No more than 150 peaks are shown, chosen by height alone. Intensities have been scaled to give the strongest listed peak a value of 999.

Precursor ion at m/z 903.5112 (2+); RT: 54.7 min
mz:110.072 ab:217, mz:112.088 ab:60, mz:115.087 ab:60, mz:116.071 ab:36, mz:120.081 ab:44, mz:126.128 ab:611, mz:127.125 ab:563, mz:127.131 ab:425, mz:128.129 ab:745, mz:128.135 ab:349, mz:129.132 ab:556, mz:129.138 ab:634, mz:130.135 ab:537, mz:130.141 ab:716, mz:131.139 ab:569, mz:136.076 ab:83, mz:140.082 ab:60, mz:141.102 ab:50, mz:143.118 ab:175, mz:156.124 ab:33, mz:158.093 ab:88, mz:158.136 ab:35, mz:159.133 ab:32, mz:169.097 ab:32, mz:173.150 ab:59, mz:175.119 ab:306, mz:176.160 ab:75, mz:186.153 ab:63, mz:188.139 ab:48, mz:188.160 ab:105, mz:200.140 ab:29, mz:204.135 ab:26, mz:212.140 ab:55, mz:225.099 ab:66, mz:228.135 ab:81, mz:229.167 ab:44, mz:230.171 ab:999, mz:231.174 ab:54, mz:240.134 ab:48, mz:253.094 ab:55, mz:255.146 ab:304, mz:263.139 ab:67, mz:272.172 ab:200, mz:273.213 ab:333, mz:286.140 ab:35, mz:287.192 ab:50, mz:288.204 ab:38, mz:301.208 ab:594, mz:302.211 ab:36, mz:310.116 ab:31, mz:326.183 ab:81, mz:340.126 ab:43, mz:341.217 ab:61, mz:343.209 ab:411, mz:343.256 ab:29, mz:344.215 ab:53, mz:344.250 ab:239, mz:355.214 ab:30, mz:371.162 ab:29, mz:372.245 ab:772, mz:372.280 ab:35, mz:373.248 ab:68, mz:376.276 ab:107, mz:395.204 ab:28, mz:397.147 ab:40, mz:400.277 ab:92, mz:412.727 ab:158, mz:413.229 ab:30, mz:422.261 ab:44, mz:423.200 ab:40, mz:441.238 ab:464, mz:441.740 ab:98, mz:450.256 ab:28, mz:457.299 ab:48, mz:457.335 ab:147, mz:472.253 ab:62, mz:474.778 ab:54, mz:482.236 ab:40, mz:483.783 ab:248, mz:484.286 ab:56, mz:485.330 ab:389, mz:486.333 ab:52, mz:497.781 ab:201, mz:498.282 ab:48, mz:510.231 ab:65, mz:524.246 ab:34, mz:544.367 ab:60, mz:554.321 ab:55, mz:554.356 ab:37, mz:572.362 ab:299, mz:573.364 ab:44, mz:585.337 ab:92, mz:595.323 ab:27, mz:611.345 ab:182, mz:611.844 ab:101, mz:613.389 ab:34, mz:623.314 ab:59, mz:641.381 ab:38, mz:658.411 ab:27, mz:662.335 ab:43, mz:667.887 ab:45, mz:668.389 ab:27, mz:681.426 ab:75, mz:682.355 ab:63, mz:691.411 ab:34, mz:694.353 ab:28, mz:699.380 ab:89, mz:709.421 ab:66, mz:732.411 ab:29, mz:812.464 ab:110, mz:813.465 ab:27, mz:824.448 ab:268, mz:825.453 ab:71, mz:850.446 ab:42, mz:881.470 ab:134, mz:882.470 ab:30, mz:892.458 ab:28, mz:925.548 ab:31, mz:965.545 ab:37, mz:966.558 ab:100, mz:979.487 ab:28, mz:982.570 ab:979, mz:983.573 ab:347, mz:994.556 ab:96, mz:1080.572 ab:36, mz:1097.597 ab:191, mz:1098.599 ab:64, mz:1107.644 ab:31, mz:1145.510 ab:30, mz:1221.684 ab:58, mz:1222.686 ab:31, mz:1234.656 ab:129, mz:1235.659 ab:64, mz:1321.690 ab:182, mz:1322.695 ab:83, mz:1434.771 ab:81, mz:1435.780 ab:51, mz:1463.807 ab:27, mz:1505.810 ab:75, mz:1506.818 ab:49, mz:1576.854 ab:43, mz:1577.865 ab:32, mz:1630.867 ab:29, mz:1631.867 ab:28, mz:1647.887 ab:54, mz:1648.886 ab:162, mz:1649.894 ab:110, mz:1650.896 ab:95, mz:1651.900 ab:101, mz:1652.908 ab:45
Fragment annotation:
- y1 +R, 175.12
- y2 +P, 272.17
- y3 +A, 343.21
- y4 +E, 472.25
- y5 +L, 585.34
- y6 +N, 699.38
- y7 +L, 812.46
- y8 +I, 925.55
- y9 +G, 982.57
- y10 +D, 1097.60
- y11 +H, 1234.66
- y12 +S, 1321.69
- y13 +L, 1434.77
- y14 +A, 1505.81
- b1 +(+229.16)-A, 301.21
- b2 +A, 372.25
- b3 +L, 485.33
- b4 +S, 572.36
- b5 +H, 709.42
- b6 +D, 824.45
- b7 +G, 881.47
- b7^2, 441.24
- b8 +I, 994.56
- b8^2, 497.78
- b9 +L, 1107.64
- b9^2, 554.32
- b10 +N, 1221.68
- b10^2, 611.35
- b11^2 +L, 667.89
- b12 +E, 1463.81
- b12^2, 732.41
- y1-NH3, 158.09
- y2-NH3, 255.15
- y3-NH3, 326.18
- y6-NH3, 682.36
- y9-NH3, 965.55
- y10-NH3, 1080.57
- b4-H2O, 554.36
- b5-H2O, 691.41
- a1, 273.21
- a2, 344.25
- a3, 457.34
- a4, 544.37
- a5, 681.43
- a8, 966.56
- int AP-CO, 141.10
- int AP, 169.10
- int LN-CO, 200.14
- int SH, 225.10
- int LN, 228.14
- int HD, 253.09
- int DGI, 286.14
- int HDG, 310.12
- int SHD, 340.13
- int ILN, 341.22
- int SHDG, 397.15
- int HDGI, 423.20
- Imm-H, 110.07
- Imm-R-NH3, 112.09
- intact tag, 230.17
- reporter ion, 126.13
- reporter ion, 127.13
- reporter ion, 127.13
- reporter ion, 128.13
- reporter ion, 128.14
- reporter ion, 129.13
- reporter ion, 129.14
- reporter ion, 130.14
- reporter ion, 130.14
- reporter ion, 131.14
- intact tag+i, 231.17
- b1+i, 302.21
- y3+i, 344.22
- b2+i, 373.25
- b7^2+i, 441.74
- b3+i, 486.33
- b8^2+i, 498.28
- b4+i, 573.36
- b10^2+i, 611.84
- b11^2+i, 668.39
- y7+i, 813.47
- b6+i, 825.45
- b7+i, 882.47
- y9+i, 983.57
- y10+i, 1098.60
- b10+i, 1222.69
- y11+i, 1235.66
- y12+i, 1322.70
- y13+i, 1435.78
- y14+i, 1506.82
Best candidate: (+229.16)-AALSHDGILNLEAPR
Probability: 99%
Next best: none
Modifications: a TMT 6/10/11-plex tag on the N-terminus; Calculated mass: 1804.9998 Da; Error: +4.4 ppm; Bond coverage: 14 of 14; From protein: Heat shock protein beta-2 (Hspb2, Q99PR8); Position in protein: 134-148; Taxon: Mus musculus; Observed mass: 1805.008 Da; Order not shown by the fragments: none

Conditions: Organism(s): Mus musculus. Recorded for this sample: material: skeletal muscle. The enzyme used for digestion was trypsin. Instrument of acquisition: Q Exactive HF.